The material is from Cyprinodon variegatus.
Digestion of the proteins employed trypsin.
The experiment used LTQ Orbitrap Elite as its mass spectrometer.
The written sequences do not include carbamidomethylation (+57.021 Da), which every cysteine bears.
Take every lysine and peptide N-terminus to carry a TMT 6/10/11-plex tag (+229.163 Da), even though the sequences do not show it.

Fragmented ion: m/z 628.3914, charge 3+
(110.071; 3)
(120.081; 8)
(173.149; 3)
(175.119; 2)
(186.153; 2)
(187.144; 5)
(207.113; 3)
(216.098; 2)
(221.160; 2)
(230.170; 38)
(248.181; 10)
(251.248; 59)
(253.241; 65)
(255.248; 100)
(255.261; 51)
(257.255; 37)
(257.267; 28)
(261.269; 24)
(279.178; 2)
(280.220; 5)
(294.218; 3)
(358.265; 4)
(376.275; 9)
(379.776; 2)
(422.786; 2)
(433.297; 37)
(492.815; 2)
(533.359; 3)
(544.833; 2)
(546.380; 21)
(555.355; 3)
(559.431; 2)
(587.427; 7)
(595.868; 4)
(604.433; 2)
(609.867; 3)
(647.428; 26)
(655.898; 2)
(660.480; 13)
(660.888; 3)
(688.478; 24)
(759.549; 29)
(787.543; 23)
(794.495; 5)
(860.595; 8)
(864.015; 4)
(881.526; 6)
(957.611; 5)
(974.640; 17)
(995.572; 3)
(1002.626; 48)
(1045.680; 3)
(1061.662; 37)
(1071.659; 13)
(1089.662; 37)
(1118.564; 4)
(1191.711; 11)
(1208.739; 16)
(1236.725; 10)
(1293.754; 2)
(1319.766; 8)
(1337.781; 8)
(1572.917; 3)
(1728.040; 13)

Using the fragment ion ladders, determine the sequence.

Charge 3+ and m/z 628.3914 put the neutral mass of the precursor at 1882.152 Da.

From the C-terminus, the y series, with water plus one proton (19.018) as its origin:
y1 376.275: +357.257 = K(+229.16)
y2 433.297: +57.022 = G
y3 546.380: +113.083 = L/I
y4 647.428: +101.048 = T
y5 794.495: +147.067 = F
y6 881.526: +87.031 = S
y7 995.572: +114.046 = N
From the last y ion to the whole peptide (MH+): 887.59 = a gap that this step does not resolve

The b ions, taken from the N-terminus, build up from a proton (1.007):
b1 587.427: +586.420 = K(+229.16) with the terminal +229.16
b2 688.478: +101.051 = T
b3 787.543: +99.065 = V
b5 1002.626: +215.083 = a gap consistent with N + T, or Q + S
b6 1089.662: +87.036 = S
b7 1236.725: +147.063 = F
b8 1337.781: +101.056 = T
Mass difference, last b ion to MH+ minus H2O: 527.37 = a gap that this step does not resolve

b 787.543 plus y 995.572 differs from the neutral mass plus two protons by 101.05 = T

Peptide match KTVTNSFTIGK; calc. mass 1882.150 Da. The mass differences alone cannot distinguish L from I.

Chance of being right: 0.99
Interpreted peaks:
immonium F	120.081
tag ion	230.170
b1++	294.218
y1-H2O	358.265
y1	376.275
y2	433.297
b5-H2O++	492.815
y3	546.380
a1	559.431
b1	587.427
b7-H2O++	609.867
y4	647.428
a2	660.480
b2	688.478
a3	759.549
b3	787.543
y5	794.495
y6	881.526
a5	974.640
y7	995.572
b5	1002.626
b6-H2O	1071.659
b6	1089.662
a7	1208.739
b7	1236.725
b8-H2O	1319.766
b8	1337.781